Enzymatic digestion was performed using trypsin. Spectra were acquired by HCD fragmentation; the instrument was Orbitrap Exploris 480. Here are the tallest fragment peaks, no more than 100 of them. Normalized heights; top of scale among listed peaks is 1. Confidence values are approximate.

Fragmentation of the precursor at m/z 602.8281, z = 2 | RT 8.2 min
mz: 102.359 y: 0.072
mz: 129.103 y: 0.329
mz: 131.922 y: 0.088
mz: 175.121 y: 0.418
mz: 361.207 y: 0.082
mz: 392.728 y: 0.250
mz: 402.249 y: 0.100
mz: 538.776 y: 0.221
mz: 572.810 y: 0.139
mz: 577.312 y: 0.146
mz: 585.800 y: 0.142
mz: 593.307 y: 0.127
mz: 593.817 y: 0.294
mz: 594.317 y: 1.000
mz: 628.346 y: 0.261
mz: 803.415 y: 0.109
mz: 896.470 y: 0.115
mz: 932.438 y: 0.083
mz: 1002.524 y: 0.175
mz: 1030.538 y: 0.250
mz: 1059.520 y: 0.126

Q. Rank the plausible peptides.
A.
1) KYERPEQVR	99%

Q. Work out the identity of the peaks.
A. 175.12: y1+; 402.25: y3+; 628.35: y5+; 392.73: y6++; 538.78: y8++; 577.31: b4+; 803.42: b6+; 1030.54: b8+; 896.47: y7-NH3+; 1059.52: y8-NH3+; 593.82: p-H2O++; 594.32: p-NH3++

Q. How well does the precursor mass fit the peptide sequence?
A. By calculation the m/z is 602.8253, which means an error of +4.7 ppm.

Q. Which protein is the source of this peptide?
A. Periplasmic chaperone PpiD (C3Y92_03140, A0A4P6HMG5, Solidesulfovibrio carbinolicus), residues 260 to 268.